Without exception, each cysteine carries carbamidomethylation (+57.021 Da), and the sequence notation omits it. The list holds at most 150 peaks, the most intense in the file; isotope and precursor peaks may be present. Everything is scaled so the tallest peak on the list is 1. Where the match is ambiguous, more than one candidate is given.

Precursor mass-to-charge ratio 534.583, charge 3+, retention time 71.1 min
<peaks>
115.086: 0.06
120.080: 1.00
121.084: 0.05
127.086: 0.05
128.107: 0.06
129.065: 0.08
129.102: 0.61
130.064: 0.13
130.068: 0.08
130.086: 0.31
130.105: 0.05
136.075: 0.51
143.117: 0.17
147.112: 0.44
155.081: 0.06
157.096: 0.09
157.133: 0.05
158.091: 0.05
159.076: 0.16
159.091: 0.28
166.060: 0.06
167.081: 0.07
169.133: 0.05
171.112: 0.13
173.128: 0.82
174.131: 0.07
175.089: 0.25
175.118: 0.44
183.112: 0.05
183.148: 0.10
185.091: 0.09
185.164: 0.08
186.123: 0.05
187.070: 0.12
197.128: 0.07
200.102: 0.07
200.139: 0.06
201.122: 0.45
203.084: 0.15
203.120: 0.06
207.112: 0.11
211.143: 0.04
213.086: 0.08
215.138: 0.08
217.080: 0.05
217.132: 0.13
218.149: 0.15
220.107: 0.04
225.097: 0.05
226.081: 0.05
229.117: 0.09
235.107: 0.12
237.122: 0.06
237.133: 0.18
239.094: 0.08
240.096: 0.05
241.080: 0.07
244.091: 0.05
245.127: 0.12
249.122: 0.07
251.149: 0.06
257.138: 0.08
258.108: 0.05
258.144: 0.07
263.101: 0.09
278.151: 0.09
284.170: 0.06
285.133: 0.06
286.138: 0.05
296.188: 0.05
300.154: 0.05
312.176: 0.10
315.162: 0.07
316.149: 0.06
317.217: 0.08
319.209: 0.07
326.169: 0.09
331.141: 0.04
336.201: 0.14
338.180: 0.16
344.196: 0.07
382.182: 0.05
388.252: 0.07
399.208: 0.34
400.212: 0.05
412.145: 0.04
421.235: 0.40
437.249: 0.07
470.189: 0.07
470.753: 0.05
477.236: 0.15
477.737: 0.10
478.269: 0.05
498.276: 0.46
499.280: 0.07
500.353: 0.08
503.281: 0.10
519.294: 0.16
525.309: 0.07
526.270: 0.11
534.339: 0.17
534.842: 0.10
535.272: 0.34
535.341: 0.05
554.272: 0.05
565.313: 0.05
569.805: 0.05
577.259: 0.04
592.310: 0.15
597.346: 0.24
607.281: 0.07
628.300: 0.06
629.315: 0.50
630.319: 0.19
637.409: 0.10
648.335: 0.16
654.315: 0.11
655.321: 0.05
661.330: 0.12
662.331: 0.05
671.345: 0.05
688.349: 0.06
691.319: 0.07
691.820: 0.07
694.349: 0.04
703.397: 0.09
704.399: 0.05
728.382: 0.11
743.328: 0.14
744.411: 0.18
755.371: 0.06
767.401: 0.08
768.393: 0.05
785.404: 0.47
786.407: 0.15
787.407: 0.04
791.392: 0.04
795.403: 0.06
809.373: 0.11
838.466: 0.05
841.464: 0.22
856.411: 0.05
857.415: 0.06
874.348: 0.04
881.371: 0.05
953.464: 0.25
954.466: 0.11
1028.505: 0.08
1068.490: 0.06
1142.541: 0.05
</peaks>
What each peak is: 158.09 is y1-NH3; 159.09 is immonium W; 175.09 is a2; 175.12 is y1; 203.08 is b2; 312.18 is y2; 315.16 is y5++; 331.14 is b3; 382.18 is y3-NH3; 399.21 is y3; 400.21 is y3 M+1; 477.24 is y8-H2O++; 477.74 is y8-H2O++ M+1; 498.28 is y4; 499.28 is y4 M+1; 629.32 is y5; 630.32 is y5 M+1; 691.32 is y12-H2O++; 691.82 is y12-H2O++ M+1; 728.38 is y6; 767.40 is y7-H2O; 785.40 is y7; 786.41 is y7 M+1; 787.41 is y7 M+2; 874.35 is b8; 953.46 is y8-H2O; 954.47 is y8-H2O M+1; 1028.51 is y9; 1142.54 is y10
Call: MAQENGWGVMVSHR (almost certain)
Mods: none | Calculated mass: 1600.7239 Da | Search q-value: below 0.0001 | Organism: Sparus aurata | Stretches of unproven order: M1-A2, G6-W7

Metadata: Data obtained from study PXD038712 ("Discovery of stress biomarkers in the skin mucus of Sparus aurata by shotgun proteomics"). Organism(s): Sparus aurata. Conditions of this sample: material: skin mucus; treatment: repeated net-handling. Cleaved with trypsin. The measurements were made on Q Exactive.